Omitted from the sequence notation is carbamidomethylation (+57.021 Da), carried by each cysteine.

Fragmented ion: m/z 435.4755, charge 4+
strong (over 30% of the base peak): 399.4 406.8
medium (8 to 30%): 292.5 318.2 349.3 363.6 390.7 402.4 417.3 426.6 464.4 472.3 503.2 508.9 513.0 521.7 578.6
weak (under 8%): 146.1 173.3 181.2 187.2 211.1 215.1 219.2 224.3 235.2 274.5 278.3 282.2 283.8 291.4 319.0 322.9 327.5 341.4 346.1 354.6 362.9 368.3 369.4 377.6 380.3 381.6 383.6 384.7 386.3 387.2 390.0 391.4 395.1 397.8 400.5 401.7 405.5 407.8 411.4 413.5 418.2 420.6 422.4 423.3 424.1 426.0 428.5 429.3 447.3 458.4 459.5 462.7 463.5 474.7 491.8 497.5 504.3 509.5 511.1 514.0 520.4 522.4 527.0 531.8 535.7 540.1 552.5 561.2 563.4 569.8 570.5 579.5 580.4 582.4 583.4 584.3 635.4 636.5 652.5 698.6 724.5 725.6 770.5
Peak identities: y1 +R[Label:13C(6)] at 181.2 | y2 +H at 318.2 | y3 +E at 447.3 | y6++ +IDH at 406.8 | y7++ +M at 472.3 | y8++ +V at 521.7 | b2 +DV at 215.1 | b5 +K[Label:13C(6)]PH at 583.4 | y8-H2O++ at 513.0 | a2 at 187.2 | b5++ or y4++ at 292.5 | b3 or b6++ at 349.3 | b8++ or y11+++ at 464.4 | b10++ or y9++ at 578.6
Top candidate: DVK[Label:13C(6)]PHNVMIDHEHR[Label:13C(6)]
Assignment confidence: very high, 99%
Modified residues: a heavy SILAC label on K3 and a heavy SILAC label on R14; Molecular formula: C61[13C]12H115N25O22S; Cleavages seen: 8 of 13; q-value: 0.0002; Protein match: Casein kinase II subunit alpha (Csnk2a1, Q60737); Protein's organism: Mus musculus; Measured neutral mass: 1737.873 Da; Residues the ladder does not order: D1-V2, K3-H5, I9-H11

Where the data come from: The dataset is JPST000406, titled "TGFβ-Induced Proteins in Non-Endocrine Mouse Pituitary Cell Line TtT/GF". The material is from Mus musculus. The study asks which proteins are induced by TGFβ in the mouse pituitary cell line TtT/GF, which has folliculostellate and pericyte-like properties. SILAC was used: vehicle-treated cells in light medium were mixed with heavy-labelled cells treated with TGFβ or with the TGFβ receptor I inhibitor SB431542, in three experiments, with fractionated samples measured twice. The sample: strain: TtT/GF; material: cultured cells; silac mix: vehicle (light) and TGFβ (heavy); fraction: fraction 15. Proteolytic enzyme: trypsin. Instrument = LTQ Orbitrap. Expect fragment mass errors of up to 0.5 m/z.